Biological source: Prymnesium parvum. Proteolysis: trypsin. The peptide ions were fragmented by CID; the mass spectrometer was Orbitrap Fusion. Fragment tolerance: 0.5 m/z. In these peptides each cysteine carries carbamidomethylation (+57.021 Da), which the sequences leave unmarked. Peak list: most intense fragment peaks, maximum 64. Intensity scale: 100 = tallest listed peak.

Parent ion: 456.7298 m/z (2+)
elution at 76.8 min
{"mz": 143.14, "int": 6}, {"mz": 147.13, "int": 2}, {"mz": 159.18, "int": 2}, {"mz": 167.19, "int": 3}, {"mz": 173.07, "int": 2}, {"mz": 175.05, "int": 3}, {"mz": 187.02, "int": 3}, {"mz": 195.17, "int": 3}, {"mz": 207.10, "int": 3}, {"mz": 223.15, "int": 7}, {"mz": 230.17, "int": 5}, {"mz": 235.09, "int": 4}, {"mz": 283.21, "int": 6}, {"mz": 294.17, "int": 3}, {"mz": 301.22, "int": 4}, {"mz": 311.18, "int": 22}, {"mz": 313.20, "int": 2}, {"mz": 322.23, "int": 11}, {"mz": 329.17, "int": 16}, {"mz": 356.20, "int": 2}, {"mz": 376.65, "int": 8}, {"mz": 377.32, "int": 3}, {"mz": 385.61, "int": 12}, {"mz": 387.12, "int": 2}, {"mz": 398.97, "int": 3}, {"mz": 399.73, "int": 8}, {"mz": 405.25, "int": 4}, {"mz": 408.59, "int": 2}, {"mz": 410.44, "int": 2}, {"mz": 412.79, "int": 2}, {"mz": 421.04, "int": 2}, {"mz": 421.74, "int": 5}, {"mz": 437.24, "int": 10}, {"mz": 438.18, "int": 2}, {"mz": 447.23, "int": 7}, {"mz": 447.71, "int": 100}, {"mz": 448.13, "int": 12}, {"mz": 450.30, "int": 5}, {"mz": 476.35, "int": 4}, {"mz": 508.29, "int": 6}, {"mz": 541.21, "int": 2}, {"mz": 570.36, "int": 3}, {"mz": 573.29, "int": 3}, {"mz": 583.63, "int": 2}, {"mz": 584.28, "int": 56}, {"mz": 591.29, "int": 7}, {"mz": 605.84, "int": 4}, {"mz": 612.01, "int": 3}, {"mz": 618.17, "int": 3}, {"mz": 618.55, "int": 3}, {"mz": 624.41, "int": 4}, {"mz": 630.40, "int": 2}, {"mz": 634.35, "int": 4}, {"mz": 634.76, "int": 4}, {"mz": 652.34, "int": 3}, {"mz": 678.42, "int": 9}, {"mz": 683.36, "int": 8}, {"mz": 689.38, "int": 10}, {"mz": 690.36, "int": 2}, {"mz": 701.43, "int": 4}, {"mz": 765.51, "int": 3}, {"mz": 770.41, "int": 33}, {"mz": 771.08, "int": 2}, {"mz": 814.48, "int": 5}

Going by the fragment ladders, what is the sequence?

The 2+ precursor at m/z 456.7298 corresponds to a neutral mass of 911.445 Da.

Start at 19.018 (water plus a proton) and follow the y series from the C-terminus:
y1 175.05: +156.03 = R
y2 322.23: +147.18 = F
y3 437.24: +115.01 = D
y4 584.28: +147.04 = F
y5 683.36: +99.08 = V
y6 770.41: +87.05 = S
The gap from the last y ion to the whole peptide (MH+) is 142.04, which corresponds to perhaps A + A

b series, read from the N-terminus, beginning at a proton (1.007):
b2 143.14: +142.13 = perhaps A + A
b3 230.17: +87.03 = S
b4 329.17: +99.00 = V
b5 476.35: +147.18 = F
b6 591.29: +114.94 = D
Step from the final b ion to the whole peptide (MH+ - H2O): 303.15 = a gap that may be F + R, or M(+15.99) + R (this step gives no order)

From these steps alone: <gap 142.13>SVFDFR.

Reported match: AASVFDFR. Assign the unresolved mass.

142.13 = AA (calculated 142.074)
The whole peptide comes to 911.450 Da, against 911.445 measured.

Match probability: 99%
Interpreted peaks:
143.14	b2
175.05	y1
230.17	b3
301.22	a4
311.18	b4-H2O
322.23	y2
329.17	b4
376.65	y6-H2O^2+
385.61	y6^2+
437.24	y3
438.18	y3 iso1
447.71	parent-H2O^2+
476.35	b5
573.29	b6-H2O
584.28	y4
591.29	b6
683.36	y5
770.41	y6